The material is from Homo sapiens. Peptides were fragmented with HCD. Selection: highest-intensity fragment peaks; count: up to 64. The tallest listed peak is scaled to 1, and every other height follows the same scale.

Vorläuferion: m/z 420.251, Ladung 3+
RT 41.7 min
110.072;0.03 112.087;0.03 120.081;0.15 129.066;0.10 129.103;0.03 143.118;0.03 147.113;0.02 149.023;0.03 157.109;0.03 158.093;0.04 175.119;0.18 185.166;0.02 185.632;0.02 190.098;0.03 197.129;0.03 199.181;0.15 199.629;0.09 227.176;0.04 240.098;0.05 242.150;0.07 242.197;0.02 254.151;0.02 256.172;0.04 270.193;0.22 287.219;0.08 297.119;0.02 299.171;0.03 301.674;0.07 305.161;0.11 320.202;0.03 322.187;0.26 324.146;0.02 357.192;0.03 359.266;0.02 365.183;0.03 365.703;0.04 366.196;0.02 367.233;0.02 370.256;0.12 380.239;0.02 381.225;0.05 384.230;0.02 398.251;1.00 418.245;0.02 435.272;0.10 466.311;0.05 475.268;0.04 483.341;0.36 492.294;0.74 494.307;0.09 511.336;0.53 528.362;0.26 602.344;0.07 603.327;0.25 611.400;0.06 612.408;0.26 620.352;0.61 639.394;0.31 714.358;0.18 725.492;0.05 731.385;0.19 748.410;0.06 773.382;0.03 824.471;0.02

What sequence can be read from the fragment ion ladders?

Precursor m/z 420.251, charge 3+, neutral mass 1257.731 Da.

y ions, from the C-terminus, starting at water plus a proton (19.018):
y1 175.119: +156.101 = R
y2 322.187: +147.068 = F
y3 435.272: +113.085 = L/I
y4 492.294: +57.022 = G
y5 620.352: +128.058 = Q
y6 748.410: +128.058 = Q
Delta mass, final y ion to intact peptide (MH+): 510.33 = a stretch that the mass alone does not identify

b ions read from the N-terminal end; the starting point is a proton (1.007):
b2 270.193: +269.186 = a gap consistent with L/I + R
b3 398.251: +128.058 = Q
b4 511.336: +113.085 = L/I
b5 639.394: +128.058 = Q
b7 824.471: +185.077 = a gap consistent with A + N, or G + Q
What is left from the last b ion to MH+ less water: 416.26 = a stretch that the mass alone does not identify

Combined: (269.186 Da)QLQQGLFR. These steps give only the mass of each gap. Mass does not tell L from I, so L stands for either.

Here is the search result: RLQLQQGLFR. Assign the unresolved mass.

Gap 269.186 -> RL (269.185)
Whole peptide: calculated 1257.731 Da, measured 1257.731.

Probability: 0.99
Peak identities:
| m/z | ion |
|---|---|
| 112.087 | imm R-NH3 |
| 120.081 | imm F |
| 157.109 | y(1)-H2O+ |
| 158.093 | y(1)-NH3+ |
| 175.119 | y(1)+ |
| 199.629 | b(3)++ |
| 242.150 | LQ internal |
| 242.197 | a(2)+ |
| 256.172 | b(4)++ |
| 270.193 | b(2)+ |
| 299.171 | QGL internal |
| 305.161 | y(2)-NH3+ |
| 320.202 | b(5)++ |
| 322.187 | y(2)+ |
| 366.196 | y(6)-NH3++ |
| 370.256 | a(3)+ |
| 380.239 | b(3)-H2O+ |
| 381.225 | b(3)-NH3+ |
| 384.230 | b(6)++ |
| 398.251 | b(3)+ |
| 418.245 | y(3)-NH3+ |
| 435.272 | y(3)+ |
| 475.268 | y(4)-NH3+ |
| 483.341 | a(4)+ |
| 492.294 | y(4)+ |
| 494.307 | b(4)-NH3+ |
| 511.336 | b(4)+ |
| 603.327 | y(5)-NH3+ |
| 611.400 | a(5)+ |
| 620.352 | y(5)+ |
| 639.394 | b(5)+ |
| 731.385 | y(6)-NH3+ |
| 748.410 | y(6)+ |
| 824.471 | b(7)+ |